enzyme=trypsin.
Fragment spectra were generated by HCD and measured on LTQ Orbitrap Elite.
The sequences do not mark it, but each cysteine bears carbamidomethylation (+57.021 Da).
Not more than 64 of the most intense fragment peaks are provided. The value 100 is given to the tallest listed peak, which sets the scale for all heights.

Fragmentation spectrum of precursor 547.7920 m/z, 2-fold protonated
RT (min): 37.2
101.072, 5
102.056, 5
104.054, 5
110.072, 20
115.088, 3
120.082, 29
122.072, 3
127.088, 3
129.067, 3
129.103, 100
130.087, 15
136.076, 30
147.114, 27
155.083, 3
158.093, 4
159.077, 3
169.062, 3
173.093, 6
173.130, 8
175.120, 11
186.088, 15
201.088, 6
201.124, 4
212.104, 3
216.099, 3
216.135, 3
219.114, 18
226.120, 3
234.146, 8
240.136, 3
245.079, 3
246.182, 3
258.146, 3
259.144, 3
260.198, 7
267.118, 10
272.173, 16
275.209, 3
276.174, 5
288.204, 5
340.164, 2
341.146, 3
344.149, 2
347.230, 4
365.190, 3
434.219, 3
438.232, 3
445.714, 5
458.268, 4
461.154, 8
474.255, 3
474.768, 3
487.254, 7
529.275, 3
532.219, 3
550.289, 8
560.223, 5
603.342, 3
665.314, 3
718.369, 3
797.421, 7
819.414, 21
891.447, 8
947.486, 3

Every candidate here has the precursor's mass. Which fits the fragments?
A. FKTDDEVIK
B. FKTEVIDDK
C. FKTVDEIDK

A

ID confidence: near certain
Interpreted peaks:
102.06,imm(E)
120.08,imm(F)
129.10,y1-H2O
130.09,y1-NH3
147.11,y1
259.14,b2-NH3
260.20,y2
276.17,b2
344.15,int(DEV)
461.15,int(TDDE)
474.26,y8^2
603.34,y5
718.37,y6
819.41,y7
947.49,y8